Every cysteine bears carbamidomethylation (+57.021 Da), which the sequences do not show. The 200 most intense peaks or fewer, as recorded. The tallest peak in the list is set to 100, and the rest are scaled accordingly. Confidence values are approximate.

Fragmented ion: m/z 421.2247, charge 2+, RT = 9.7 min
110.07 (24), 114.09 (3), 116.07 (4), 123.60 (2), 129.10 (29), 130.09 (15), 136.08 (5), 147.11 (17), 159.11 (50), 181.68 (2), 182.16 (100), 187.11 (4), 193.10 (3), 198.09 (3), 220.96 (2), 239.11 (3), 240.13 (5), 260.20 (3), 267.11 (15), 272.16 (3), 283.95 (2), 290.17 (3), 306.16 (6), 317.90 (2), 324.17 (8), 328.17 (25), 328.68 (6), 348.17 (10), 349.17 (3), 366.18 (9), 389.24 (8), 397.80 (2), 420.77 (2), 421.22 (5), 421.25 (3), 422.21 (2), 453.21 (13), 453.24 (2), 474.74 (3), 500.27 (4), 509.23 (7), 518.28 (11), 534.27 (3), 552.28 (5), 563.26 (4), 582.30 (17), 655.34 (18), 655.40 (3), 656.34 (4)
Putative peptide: SVHEVE(+14.02)K (90%)
Mods: methylation on E6 | Chemical formula: C36H60N10O13 | Backbone bonds with an ion: 5 of 6 | Order not shown by the fragments: S1-V2
Interpreted peaks:
  147.11 y1
  290.17 y2
  389.24 y3
  518.28 y4
  655.34 y5
  328.17 y5²⁺
  187.11 b2
  324.17 b3
  453.21 b4
  552.28 b5
  129.10 y1-H2O
  130.09 y1-NH3
  272.16 y2-H2O
  500.27 y4-H2O
  306.16 b3-H2O
  534.27 b5-H2O
  159.11 a2
  421.22 precursor²⁺
  239.11 int HE-CO
  267.11 int HE
  348.17 int VHE-H2O
  366.18 int VHE
  509.23 int HEVE(+14.02)
  110.07 Imm-H
  328.68 y5²⁺ iso1
  349.17 int VHE-H2O iso1
  656.34 y5 iso1

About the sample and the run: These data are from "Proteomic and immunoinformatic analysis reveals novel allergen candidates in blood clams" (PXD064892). Protease: trypsin. MS used: Orbitrap Exploris 240.